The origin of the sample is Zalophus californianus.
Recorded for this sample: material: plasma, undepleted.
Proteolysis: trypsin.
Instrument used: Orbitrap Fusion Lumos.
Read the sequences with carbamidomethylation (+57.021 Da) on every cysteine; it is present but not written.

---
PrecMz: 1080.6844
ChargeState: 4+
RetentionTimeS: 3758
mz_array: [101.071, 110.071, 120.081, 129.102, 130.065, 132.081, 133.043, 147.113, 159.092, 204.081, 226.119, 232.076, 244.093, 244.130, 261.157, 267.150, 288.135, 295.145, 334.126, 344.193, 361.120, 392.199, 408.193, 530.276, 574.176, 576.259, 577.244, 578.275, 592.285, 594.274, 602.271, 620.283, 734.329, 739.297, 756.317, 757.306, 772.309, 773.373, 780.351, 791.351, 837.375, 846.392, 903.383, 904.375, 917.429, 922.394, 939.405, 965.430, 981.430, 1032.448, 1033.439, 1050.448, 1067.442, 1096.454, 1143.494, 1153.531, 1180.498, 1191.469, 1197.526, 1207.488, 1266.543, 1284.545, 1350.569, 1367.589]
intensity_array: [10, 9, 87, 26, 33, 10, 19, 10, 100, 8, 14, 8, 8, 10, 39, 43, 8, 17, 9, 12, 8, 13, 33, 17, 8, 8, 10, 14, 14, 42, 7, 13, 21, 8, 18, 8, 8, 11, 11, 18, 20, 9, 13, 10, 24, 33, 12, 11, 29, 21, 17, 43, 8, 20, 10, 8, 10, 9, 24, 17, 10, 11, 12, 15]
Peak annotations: 147.113 -> y1 | 261.157 -> y2 | 408.193 -> y3 | 594.274 -> y4 | 780.351 -> y5 | 837.375 -> y6 | 981.430 -> y8 | 1096.454 -> y9 | 295.145 -> b2 | 620.283 -> b5 | 734.329 -> b6 | 791.351 -> b7 | 922.394 -> b8 | 1050.448 -> b9 | 1197.526 -> b10 | 1284.545 -> b11 | 129.102 -> y1-H2O | 244.130 -> y2-NH3 | 344.193 -> y3-CH4SO | 530.276 -> y4-CH4SO | 576.259 -> y4-H2O | 577.244 -> y4-NH3 | 773.373 -> y6-CH4SO | 917.429 -> y8-CH4SO | 1207.488 -> y10-NH3 | 602.271 -> b5-H2O | 904.375 -> b8-H2O | 1032.448 -> b9-H2O | 1180.498 -> b10-NH3 | 1266.543 -> b11-H2O | 1367.589 -> b12-H2O | 267.150 -> a2 | 204.081 -> internal CA-CO | 232.076 -> internal CA | 244.093 -> internal QD | 288.135 -> internal TW | 334.126 -> internal WM[Oxidation] | 361.120 -> internal CAE | 101.071 -> Imm-Q | 110.071 -> Imm-H | 120.081 -> Imm-F | 133.043 -> Imm-C(cam) | 159.092 -> Imm-W
First choice: FFTSHNGMQFSTWDNDNDKYEGNCAEQDGSGWWM[Oxidation]NK (strong, 85%)
Modified residues: oxidation on M34
Monoisotopic mass: 4318.7116 Da
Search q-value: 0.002
Source protein: Fibrinogen gamma chain (FGG, A0A6J2DFB1)
Taxon: Zalophus californianus